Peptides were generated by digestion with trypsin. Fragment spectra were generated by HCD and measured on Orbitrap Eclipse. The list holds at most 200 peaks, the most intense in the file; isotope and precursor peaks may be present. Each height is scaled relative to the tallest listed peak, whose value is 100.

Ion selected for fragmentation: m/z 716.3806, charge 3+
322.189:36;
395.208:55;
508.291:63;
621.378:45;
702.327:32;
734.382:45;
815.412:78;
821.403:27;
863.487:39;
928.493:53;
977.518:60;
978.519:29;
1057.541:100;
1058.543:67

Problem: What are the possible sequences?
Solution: MRIGDELLEINNQILYGR [99%]

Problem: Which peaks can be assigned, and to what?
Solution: 395.208 is y(3); 508.291 is y(4); 621.378 is y(5); 702.327 is b(6); 815.412 is b(7); 863.487 is y(7); 928.493 is b(8); 977.518 is y(8); 978.519 is y(8) isotope; 1057.541 is b(9); 1058.543 is b(9) isotope

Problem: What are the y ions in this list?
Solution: y3, y4, y5, y7 and y8.

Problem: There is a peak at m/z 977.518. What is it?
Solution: m/z 977.518: y(8), the last 8 residues (NNQILYGR), charge 1+.

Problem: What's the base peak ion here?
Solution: For m/z 1057.541, the assignment is b(9): the first 9 residues (MRIGDELLE), charge 1+.